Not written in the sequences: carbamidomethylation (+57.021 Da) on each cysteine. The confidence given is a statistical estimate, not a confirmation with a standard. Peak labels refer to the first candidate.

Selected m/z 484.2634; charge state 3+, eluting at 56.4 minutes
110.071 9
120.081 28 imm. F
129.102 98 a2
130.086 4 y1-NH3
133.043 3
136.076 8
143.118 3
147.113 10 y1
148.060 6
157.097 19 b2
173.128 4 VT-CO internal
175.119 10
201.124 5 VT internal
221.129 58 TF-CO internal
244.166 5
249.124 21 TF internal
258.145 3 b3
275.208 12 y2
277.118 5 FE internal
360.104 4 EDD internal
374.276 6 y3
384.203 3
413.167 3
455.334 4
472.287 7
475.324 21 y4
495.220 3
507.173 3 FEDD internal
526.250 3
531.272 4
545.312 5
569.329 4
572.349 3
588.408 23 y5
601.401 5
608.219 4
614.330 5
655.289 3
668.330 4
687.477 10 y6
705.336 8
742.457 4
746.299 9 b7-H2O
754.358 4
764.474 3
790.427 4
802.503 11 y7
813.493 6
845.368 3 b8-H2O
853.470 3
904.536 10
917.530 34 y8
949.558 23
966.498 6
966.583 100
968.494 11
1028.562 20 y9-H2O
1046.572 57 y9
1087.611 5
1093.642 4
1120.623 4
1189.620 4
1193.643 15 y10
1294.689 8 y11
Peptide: GVTFEDDVLTVKK (0.99)
Mods: none; Calculated monoisotopic mass: 1449.7715 Da; Error: -2.2 ppm; Precursor neutral mass: 1449.768 Da; Cleavage: one end was not made by the enzyme; Order not fixed by the main ion series: G1-V2

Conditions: The protein sample was treated with trypsin for digestion. The spectra were recorded on Orbitrap Exploris 480.